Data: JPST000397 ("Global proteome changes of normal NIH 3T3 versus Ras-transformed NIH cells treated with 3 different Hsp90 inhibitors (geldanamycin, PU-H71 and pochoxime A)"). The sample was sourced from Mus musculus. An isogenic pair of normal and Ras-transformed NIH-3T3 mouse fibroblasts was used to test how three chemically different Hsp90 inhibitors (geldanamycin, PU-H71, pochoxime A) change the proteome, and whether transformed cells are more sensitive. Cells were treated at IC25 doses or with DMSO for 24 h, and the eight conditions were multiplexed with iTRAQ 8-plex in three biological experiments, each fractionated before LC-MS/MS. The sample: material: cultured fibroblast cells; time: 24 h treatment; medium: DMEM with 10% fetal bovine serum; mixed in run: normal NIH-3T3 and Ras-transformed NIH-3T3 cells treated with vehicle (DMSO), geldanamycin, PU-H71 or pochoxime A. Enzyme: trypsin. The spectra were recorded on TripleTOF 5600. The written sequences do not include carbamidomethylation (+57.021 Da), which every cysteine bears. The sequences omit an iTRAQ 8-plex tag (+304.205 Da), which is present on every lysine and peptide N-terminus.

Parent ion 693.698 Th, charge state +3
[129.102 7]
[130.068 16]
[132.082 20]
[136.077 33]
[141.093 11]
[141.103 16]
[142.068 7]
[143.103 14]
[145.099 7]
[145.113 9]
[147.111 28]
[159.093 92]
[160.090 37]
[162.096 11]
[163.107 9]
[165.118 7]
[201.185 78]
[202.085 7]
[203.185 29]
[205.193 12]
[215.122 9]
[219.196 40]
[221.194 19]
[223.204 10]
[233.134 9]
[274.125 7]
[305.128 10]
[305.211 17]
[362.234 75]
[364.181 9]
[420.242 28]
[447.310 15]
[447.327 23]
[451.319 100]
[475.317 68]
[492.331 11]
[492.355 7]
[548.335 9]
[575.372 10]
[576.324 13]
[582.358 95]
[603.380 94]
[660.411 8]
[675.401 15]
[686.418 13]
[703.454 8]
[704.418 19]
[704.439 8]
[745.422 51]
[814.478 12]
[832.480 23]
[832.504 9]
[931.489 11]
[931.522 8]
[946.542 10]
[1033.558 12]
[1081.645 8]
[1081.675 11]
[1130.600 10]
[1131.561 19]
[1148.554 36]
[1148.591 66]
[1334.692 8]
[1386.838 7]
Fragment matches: y1 (451.319) | y2 (582.358) | y3 (745.422) | y4 (931.489) | b1 (362.234) | b2 (475.317) | b3 (603.380) | b4 (704.418) | b5 (832.480) | b6 (946.542) | b7 (1033.558) | b8 (1148.591) | b4-18 (686.418) | b5-18 (814.478) | b8-17 (1131.561) | a2 (447.327) | a3 (575.372) | internal NS (202.085) | immonium Y (136.077) | immonium W (159.093) | tag ion (305.211)
Rank 1: GLQTQNSDWYMK, 99%
Backbone bonds with an ion: 11 of 11